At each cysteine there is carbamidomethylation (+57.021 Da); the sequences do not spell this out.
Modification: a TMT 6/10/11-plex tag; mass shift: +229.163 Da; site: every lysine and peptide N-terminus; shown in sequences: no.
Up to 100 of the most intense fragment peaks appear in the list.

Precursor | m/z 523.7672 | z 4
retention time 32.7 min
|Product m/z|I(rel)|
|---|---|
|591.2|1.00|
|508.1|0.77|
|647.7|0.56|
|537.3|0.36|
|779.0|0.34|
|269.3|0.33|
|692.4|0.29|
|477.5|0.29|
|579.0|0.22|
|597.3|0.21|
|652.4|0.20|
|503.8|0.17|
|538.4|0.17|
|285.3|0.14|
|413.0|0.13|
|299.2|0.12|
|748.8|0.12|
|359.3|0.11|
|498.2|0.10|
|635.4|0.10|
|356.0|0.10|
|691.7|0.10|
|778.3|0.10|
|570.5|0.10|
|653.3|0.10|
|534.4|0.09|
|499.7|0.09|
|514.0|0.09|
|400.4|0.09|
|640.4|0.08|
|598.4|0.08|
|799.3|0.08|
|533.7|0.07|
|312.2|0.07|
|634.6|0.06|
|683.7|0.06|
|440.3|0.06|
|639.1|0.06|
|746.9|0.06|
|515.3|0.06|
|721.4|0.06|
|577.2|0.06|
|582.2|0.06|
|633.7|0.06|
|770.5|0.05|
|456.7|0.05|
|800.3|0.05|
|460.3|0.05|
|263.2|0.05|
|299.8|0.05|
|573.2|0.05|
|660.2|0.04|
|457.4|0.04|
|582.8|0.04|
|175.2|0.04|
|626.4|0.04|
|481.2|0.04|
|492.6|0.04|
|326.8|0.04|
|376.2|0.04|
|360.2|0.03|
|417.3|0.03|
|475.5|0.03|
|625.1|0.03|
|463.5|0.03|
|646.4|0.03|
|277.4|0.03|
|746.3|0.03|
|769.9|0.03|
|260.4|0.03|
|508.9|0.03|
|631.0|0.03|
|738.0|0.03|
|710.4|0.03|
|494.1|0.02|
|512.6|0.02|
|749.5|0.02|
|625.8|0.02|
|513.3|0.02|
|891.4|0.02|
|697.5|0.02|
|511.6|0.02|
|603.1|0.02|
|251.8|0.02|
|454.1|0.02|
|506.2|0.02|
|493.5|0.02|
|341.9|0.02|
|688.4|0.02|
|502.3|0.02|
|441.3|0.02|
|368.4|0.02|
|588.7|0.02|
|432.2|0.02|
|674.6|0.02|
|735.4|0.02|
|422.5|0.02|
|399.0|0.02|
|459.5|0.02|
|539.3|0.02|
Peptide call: ETHLNELNIM(ox)DPQHR
Match confidence: near certain, 99%
Competing matches: nothing close
Mods: oxidation on M10
Formula: C85[13C]4H143N26[15N]O29S
Theoretical neutral mass: 2091.0370 Da
Share of listed intensity explained: 56%
Bond coverage: 14 of 14
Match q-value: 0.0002
Taxon: Homo sapiens
Residues the ladder does not order: none
Peak labels:
| m/z | ion |
|---|---|
| 175.2 | y1 |
| 312.2 | y2 |
| 440.3 | y3 |
| 537.3 | y4 |
| 269.3 | y4++ |
| 652.4 | y5 |
| 799.3 | y6 |
| 400.4 | y6++ |
| 514.0 | y8++ |
| 570.5 | y9++ |
| 691.7 | y11++ |
| 748.8 | y12++ |
| 499.7 | y12+++ |
| 579.0 | y14+++ |
| 359.3 | b1 |
| 460.3 | b2 |
| 597.3 | b3 |
| 710.4 | b4 |
| 356.0 | b4++ |
| 413.0 | b5++ |
| 477.5 | b6++ |
| 591.2 | b8++ |
| 647.7 | b9++ |
| 778.3 | b11++ |
| 640.4 | b14+++ |
| 299.2 | b3++ or y7-H2O+++ |
| 360.2 | b1 iso1 |
| 441.3 | y3 iso1 |
| 538.4 | y4 iso1 |
| 598.4 | b3 iso1 |
| 653.3 | y5 iso1 |
| 800.3 | y6 iso1 |

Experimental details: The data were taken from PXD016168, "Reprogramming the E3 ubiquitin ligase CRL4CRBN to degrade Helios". Sample from Homo sapiens. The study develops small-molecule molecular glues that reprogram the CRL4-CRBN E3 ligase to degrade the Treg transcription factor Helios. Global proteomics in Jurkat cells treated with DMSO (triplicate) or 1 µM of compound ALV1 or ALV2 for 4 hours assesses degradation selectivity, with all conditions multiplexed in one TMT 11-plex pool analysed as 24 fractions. The sample: run type: fraction series; strain: Jurkat; material: cells; health: T-cell acute lymphoblastic leukemia cell line; time: 4 hours; tmt channels: vehicle (DMSO) x3, ALV1 1 µM, ALV2 1 µM; fraction: 9. Protease: trypsin. Fragmentation was carried out by CID, with Orbitrap Fusion Lumos as the instrument. Fragment tolerance: 0.5 m/z.